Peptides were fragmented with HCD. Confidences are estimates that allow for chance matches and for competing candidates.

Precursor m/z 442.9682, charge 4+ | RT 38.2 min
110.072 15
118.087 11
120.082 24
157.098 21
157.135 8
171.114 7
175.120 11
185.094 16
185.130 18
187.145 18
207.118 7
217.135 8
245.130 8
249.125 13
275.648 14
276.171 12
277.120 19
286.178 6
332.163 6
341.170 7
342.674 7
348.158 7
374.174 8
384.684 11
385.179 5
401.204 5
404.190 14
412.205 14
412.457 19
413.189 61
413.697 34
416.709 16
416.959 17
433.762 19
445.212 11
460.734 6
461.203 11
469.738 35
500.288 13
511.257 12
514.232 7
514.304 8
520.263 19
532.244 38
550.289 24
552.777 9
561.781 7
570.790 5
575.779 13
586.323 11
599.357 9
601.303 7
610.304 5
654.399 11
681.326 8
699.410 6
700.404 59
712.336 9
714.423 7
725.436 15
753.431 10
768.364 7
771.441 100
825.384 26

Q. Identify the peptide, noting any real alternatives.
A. {"SPFEAPTTLGSMHHTR": "almost certain"}

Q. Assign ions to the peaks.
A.
| m/z | ion |
|---|---|
| 175.12 | y1 |
| 276.17 | y2 |
| 207.12 | y3 2+ |
| 550.29 | y4 |
| 275.65 | y4 2+ |
| 681.33 | y5 |
| 341.17 | y5 2+ |
| 768.36 | y6 |
| 384.68 | y6 2+ |
| 825.38 | y7 |
| 469.74 | y8 2+ |
| 520.26 | y9 2+ |
| 570.79 | y10 2+ |
| 185.09 | b2 |
| 332.16 | b3 |
| 461.20 | b4 |
| 532.24 | b5 |
| 404.19 | y7-H2O 2+ |
| 460.73 | y8-H2O 2+ |
| 511.26 | y9-H2O 2+ |
| 561.78 | y10-H2O 2+ |
| 610.30 | y11-H2O 2+ |
| 514.23 | b5-H2O |
| 712.34 | b7-H2O |
| 157.10 | a2 |
| 171.11 | LG internal |
| 217.14 | PF-CO internal |
| 245.13 | PF internal |
| 249.13 | FE-CO internal |
| 277.12 | FE internal |
| 348.16 | FEA internal |
| 374.17 | PFE internal |
| 445.21 | PFEA internal |
| 110.07 | H immonium |
| 120.08 | F immonium |

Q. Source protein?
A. Protein DBF4 homolog B (DBF4B, Q8NFT6), residues 262 to 277.

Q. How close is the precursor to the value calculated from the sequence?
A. Expected m/z 442.9663; deviation +4.2 ppm.

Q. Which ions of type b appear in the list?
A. b2, b3, b4 and b5.

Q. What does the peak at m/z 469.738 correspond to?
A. Ion y8 2+ is the peak at m/z 469.738: the last 8 residues (LGSMHHTR), charge 2+.